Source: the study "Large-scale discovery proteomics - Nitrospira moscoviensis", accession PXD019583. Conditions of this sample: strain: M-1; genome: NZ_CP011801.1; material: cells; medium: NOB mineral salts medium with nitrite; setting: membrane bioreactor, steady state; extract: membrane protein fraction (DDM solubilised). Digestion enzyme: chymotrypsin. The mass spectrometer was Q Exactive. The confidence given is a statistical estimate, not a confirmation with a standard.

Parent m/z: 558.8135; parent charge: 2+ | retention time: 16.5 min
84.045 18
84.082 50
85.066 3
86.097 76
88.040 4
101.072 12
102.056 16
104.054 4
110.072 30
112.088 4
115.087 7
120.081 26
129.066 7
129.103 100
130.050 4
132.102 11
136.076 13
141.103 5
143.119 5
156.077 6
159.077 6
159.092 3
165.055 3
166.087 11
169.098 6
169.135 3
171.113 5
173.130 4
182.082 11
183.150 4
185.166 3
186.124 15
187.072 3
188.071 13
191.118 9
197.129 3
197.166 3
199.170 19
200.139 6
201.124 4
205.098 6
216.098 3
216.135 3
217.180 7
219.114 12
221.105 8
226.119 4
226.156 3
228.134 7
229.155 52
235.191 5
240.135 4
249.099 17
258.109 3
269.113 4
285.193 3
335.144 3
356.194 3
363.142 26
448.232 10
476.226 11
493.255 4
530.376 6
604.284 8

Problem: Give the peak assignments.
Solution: y1 = 132.10, y2 = 229.16, b2 = 249.10, b3 = 363.14, b4 = 476.23, b5 = 604.28, a1 = 84.05, a2 = 221.11, a3 = 335.14, a4 = 448.23, internal VGK = 285.19, internal NIQ = 356.19, internal HNIQ = 493.26, imm(K-NH3) = 84.08, imm(L/I) = 86.10, imm(Q) = 101.07, imm(H) = 110.07

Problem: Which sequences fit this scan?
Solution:
1. (pyro)-QHNIQVGKPL (confidence 95%)

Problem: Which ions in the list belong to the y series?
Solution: y1 and y2.

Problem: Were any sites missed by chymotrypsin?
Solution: None.